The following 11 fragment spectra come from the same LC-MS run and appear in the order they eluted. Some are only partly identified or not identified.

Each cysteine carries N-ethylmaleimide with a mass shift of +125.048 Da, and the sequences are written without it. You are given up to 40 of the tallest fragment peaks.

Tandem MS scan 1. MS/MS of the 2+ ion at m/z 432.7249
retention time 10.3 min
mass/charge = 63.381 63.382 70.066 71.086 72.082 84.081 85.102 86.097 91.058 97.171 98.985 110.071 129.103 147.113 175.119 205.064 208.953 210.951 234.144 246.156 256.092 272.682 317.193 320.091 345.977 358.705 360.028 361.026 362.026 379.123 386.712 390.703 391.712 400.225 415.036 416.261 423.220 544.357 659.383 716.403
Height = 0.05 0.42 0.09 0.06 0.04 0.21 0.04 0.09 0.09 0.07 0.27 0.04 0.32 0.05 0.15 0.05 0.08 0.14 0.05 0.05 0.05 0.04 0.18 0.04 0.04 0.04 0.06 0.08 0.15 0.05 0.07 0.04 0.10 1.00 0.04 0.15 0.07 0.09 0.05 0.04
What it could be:
  M[Oxidation]GDKVAAR via the M+1 peak | 0.99
Peaks accounted for:
* 400.225 = prec-CH4SO 2+
* 84.081 = immonium K-NH3
* 317.193 = y3
* 416.261 = y4
* 175.119 = y1
* 544.357 = y5
* 423.220 = prec-H2O 2+
* 659.383 = y6
* 205.064 = b2
* 246.156 = y2
* 256.092 = b3-CH4SO
* 272.682 = y5 2+
* 358.705 = y7 2+
* 716.403 = y7
* 320.091 = b3
* 72.082 = immonium V

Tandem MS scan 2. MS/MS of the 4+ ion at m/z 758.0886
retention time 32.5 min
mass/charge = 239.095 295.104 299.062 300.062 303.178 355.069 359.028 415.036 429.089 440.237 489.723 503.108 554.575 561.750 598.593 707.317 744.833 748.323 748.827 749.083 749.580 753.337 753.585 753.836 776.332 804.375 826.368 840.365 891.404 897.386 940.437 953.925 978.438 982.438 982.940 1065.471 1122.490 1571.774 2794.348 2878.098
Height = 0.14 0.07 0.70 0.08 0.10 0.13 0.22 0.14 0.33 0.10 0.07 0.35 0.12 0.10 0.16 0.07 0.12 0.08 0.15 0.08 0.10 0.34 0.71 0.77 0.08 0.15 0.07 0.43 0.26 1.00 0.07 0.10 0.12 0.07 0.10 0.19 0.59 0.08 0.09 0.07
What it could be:
  TSSSNDRSDRPSSSSQNIGSSSSNYHQR via the M+1 peak | 0.90
Peaks accounted for:
* 897.386 = b17 2+
* 753.836 = prec-NH3 4+ isotope
* 753.585 = prec-NH3 4+
* 1122.490 = y10
* 840.365 = b16 2+
* 753.337 = prec-H2O 4+
* 891.404 = y7
* 1065.471 = y9
* 598.593 = b17 3+
* 804.375 = y6
* 978.438 = y8
* 303.178 = y2
* 440.237 = y3
* 982.940 = b19 2+ isotope
* 561.750 = y10 2+
* 953.925 = b18 2+
* 748.323 = b7
* 776.332 = b15 2+
* 982.438 = b19 2+
* 489.723 = y8 2+
* 826.368 = y15 2+

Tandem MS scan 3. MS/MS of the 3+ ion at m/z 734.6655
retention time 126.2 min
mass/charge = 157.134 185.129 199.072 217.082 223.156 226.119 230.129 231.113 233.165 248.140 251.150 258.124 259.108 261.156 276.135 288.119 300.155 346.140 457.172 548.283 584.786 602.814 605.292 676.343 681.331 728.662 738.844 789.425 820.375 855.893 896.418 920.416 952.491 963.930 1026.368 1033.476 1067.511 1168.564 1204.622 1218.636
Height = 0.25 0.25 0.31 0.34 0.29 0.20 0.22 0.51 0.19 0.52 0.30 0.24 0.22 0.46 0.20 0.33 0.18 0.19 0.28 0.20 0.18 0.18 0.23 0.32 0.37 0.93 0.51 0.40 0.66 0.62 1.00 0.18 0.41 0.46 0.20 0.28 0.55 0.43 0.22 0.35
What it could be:
  QFSEAYDTNLHP[Oxidation]M[Oxidation]EFVNK | 0.70
Peaks accounted for:
* 896.418 = y7
* 728.662 = prec-H2O 3+
* 820.375 = y13 2+
* 855.893 = y14 2+
* 248.140 = a2
* 738.844 = y12 2+
* 963.930 = y16 2+
* 261.156 = y2
* 681.331 = y11 2+
* 217.082 = SE internal
* 288.119 = SEA internal
* 199.072 = SE-H2O internal
* 251.150 = LH internal
* 223.156 = LH-CO internal
* 1033.476 = y8
* 258.124 = b2-H2O
* 259.108 = b2-NH3
* 276.135 = b2
* 346.140 = b3-NH3
* 920.416 = y15 2+

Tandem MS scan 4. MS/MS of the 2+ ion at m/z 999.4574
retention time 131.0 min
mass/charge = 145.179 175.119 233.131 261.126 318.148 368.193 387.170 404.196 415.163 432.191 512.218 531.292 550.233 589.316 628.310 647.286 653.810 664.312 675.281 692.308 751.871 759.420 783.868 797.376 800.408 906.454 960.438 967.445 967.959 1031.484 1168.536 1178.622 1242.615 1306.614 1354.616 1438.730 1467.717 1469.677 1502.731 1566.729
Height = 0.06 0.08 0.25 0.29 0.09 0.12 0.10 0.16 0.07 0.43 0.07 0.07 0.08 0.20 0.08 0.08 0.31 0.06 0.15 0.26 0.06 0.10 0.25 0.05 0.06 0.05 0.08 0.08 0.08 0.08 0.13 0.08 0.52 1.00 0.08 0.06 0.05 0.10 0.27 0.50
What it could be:
  M[Oxidation]LGNPYPSSEM[Dioxidation]GLGPLMR | 0.25
  M[Oxidation]LGNPYPSSEMGLGPLM[Dioxidation]R | 0.15
Peaks accounted for for the leading candidate:
* 1306.614 = y12
* 1566.729 = y14
* 432.191 = b4
* 653.810 = y12 2+
* 261.126 = b2
* 692.308 = b6
* 783.868 = y14 2+
* 233.131 = a2
* 404.196 = a4
* 675.281 = b6-NH3
* 368.193 = b4-CH4SO
* 1469.677 = y13
* 318.148 = b3
* 628.310 = b6-CH4SO
* 175.119 = y1
* 512.218 = b5-NH3
* 415.163 = b4-NH3
* 664.312 = a6
* 906.454 = y8

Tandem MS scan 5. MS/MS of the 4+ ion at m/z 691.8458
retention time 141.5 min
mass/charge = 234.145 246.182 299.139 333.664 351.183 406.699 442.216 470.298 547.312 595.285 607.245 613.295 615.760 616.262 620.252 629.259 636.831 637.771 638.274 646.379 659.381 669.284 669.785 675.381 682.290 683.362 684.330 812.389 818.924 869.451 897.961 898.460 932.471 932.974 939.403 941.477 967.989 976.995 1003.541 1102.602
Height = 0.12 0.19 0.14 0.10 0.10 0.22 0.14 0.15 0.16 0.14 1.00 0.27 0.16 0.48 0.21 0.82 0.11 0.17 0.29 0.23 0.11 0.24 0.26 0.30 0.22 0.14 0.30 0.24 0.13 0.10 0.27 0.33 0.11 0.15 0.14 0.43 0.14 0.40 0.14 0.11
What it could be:
  GGGKPESAQASGTNYEKVDEIVQ[Deamidated]LASK | 0.85
Peaks accounted for:
* 941.477 = y17 2+
* 976.995 = y18 2+
* 898.460 = y16 2+ isotope
* 684.330 = b8
* 613.295 = b7
* 897.961 = y16 2+
* 812.389 = b9
* 646.379 = y6
* 406.699 = b9 2+
* 547.312 = y5
* 932.974 = y17-NH3 2+
* 595.285 = b7-H2O
* 1003.541 = y9
* 442.216 = b10 2+
* 967.989 = y18-H2O 2+
* 818.924 = y14 2+
* 234.145 = y2
* 1102.602 = y10
* 932.471 = y17-H2O 2+
* 869.451 = y15 2+
* 333.664 = b8-H2O 2+

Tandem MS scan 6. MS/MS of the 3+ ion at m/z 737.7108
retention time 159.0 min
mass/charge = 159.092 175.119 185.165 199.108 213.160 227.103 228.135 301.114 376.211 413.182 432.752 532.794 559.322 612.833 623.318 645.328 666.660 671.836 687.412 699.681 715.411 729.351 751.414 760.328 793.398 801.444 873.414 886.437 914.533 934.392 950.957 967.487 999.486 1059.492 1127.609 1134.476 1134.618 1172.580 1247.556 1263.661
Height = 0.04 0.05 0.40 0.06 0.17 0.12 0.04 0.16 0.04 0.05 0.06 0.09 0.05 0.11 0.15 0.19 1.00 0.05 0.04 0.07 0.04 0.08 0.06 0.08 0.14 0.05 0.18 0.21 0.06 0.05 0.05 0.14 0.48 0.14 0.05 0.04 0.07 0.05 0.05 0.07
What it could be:
  IVPEWKDYDAELKTLM[Oxidation]SR via the M+1 peak | 0.99
Peaks accounted for:
* 666.660 = y16 3+
* 999.486 = y16 2+
* 185.165 = a2
* 886.437 = y14 2+
* 213.160 = b2
* 623.318 = y5
* 793.398 = y13 2+
* 967.487 = y16-CH4SO 2+
* 227.103 = PE internal
* 532.794 = y9 2+
* 729.351 = y12 2+
* 699.681 = y17 3+
* 751.414 = y6
* 199.108 = PE-CO internal
* 432.752 = y7 2+
* 671.836 = y11 2+
* 175.119 = y1
* 950.957 = y15 2+
* 413.182 = PEW internal
* 559.322 = y5-CH4SO
* 376.211 = y6 2+
* 687.412 = y6-CH4SO
* 159.092 = immonium W

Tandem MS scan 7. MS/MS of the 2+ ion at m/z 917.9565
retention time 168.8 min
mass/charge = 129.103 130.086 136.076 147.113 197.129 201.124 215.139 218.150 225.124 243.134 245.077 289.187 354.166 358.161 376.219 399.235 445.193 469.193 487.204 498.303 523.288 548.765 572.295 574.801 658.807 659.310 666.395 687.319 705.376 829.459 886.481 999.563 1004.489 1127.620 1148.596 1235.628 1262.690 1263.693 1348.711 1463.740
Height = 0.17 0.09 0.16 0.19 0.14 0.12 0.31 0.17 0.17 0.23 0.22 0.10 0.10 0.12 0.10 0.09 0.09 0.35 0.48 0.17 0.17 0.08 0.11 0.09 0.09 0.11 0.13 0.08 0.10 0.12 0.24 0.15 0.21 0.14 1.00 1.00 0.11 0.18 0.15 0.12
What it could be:
  EIEN[Deamidated]ISPTENAISAFAK | 0.98
Peaks accounted for:
* 1148.596 = y11
* 1235.628 = y12
* 487.204 = b4
* 469.193 = b4-H2O
* 215.139 = a2
* 243.134 = b2
* 245.077 = EN[Deamidated] internal
* 147.113 = y1
* 523.288 = y5
* 218.150 = y2
* 129.103 = y1-H2O
* 225.124 = b2-H2O
* 1348.711 = y13
* 358.161 = IEN[Deamidated] internal
* 1463.740 = y14
* 201.124 = y2-NH3
* 354.166 = b3-H2O
* 130.086 = y1-NH3
* 574.801 = y11 2+
* 445.193 = EN[Deamidated]IS internal
* 687.319 = b6

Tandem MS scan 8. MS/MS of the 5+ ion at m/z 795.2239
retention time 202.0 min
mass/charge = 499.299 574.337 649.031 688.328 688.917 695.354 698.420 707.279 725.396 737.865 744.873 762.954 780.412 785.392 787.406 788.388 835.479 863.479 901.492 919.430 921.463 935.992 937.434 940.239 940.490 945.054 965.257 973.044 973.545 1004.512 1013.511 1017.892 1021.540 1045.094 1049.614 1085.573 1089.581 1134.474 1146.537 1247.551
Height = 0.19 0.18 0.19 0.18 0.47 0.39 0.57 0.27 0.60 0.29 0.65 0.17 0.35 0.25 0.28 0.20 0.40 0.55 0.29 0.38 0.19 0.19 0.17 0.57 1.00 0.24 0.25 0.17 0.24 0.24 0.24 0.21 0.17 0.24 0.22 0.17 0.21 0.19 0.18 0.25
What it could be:
  IVYAYGHDPPPIEHHLSVPNDEITLLTLHPLELAR via the M+2 peak | 0.60
Peaks accounted for:
* 698.420 = y6
* 688.917 = y12 2+
* 835.479 = y7
* 919.430 = b8
* 1004.512 = b18-H2O 2+
* 973.545 = y17 2+ isotope
* 1013.511 = b18 2+
* 1049.614 = y9
* 1017.892 = y27 3+
* 649.031 = y17 3+
* 973.044 = y17 2+

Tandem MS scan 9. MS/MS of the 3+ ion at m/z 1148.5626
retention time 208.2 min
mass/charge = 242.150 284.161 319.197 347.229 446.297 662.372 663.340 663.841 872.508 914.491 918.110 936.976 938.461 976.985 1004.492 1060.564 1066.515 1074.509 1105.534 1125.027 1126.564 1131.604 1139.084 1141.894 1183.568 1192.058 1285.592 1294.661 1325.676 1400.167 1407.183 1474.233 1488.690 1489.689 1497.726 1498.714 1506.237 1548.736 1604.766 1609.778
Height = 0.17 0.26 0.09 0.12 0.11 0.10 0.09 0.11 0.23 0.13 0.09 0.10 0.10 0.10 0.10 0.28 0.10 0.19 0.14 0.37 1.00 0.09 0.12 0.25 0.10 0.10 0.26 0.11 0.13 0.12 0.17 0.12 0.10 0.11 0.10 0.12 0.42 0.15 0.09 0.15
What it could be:
  KPASFM[Oxidation]TSICDERGQELIYAGMPISEVLSK via the M+2 peak | 0.90
Peaks accounted for:
* 1126.564 = prec-CH4SO 3+
* 1060.564 = y10
* 1285.592 = b22 2+
* 1141.894 = prec-H2O 3+
* 872.508 = y8
* 1074.509 = b18 2+
* 347.229 = y3
* 1498.714 = b26 2+
* 446.297 = y4
* 1489.689 = b26-H2O 2+
* 1294.661 = y12
* 662.372 = y6
* 1604.766 = b28 2+
* 1131.604 = y11

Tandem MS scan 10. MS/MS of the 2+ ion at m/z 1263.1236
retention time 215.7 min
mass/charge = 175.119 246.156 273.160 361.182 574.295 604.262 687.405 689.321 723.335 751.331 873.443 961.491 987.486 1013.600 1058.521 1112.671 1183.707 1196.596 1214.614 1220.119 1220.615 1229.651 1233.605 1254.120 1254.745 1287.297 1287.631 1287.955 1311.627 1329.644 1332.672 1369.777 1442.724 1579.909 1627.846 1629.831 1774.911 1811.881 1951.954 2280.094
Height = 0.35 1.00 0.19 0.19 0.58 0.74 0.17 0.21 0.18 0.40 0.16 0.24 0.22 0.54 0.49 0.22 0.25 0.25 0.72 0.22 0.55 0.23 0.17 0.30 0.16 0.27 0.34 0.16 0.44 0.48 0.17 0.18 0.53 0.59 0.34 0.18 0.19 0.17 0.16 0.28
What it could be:
  [Delta:H(2)C(2)]-VFSEDFFGKLDGVANALDNVDAR | 0.85
Peaks accounted for:
* 246.156 = y2
* 604.262 = b5
* 1214.614 = y12
* 574.295 = y5
* 1442.724 = y14
* 1058.521 = y10
* 1329.644 = y13
* 1311.627 = b11
* 751.331 = b6
* 175.119 = y1
* 1627.846 = y16
* 1254.120 = prec-H2O 2+
* 2280.094 = b21
* 1196.596 = b10
* 961.491 = y18 2+
* 987.486 = y9
* 689.321 = y6
* 273.160 = b2
* 361.182 = y3
* 1774.911 = y17
* 723.335 = a6
* 873.443 = y8
* 1951.954 = b18

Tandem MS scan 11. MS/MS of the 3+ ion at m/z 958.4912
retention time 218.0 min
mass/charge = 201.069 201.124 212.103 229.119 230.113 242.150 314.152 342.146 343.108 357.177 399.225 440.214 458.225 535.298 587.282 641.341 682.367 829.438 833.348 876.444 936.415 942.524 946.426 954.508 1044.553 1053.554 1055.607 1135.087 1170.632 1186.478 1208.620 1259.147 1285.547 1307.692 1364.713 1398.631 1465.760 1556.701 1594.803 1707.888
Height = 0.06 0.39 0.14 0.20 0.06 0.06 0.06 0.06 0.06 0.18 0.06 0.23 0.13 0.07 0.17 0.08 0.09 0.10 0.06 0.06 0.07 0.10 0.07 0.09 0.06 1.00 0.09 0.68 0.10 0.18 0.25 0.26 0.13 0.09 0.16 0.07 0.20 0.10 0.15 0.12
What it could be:
  DLQTFYPTSLLETGHDILFFW[Trp->Kynurenin]VAR | 0.85
Peaks accounted for:
* 1053.554 = y18 2+
* 1135.087 = y19 2+
* 201.124 = a2
* 1259.147 = y21 2+
* 1208.620 = y20 2+
* 440.214 = b4-H2O
* 1465.760 = y12
* 229.119 = b2
* 357.177 = b3
* 587.282 = b5-H2O
* 1364.713 = y11
* 1594.803 = y13
* 212.103 = QT-H2O internal
* 458.225 = b4
* 1707.888 = y14
* 942.524 = y7
* 829.438 = y6
* 1170.632 = y9
* 682.367 = y5
* 1055.607 = y8
* 954.508 = y16 2+
* 1307.692 = y10
* 535.298 = y4
* 1044.553 = y18-H2O 2+
* 230.113 = QT internal
* 399.225 = PTSL internal
* 242.150 = LQ internal

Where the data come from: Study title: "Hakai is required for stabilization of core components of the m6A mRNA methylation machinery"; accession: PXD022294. This one is from Drosophila melanogaster. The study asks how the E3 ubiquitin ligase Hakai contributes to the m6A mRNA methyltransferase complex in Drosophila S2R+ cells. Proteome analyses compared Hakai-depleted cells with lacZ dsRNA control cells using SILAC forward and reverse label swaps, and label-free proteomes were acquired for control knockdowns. Conditions of this sample: strain: S2R+; material: cells; genotype: control knockdown (lacZ dsRNA). Digested with trypsin. The instrument in this experiment was Q Exactive Plus; ions were fragmented by HCD.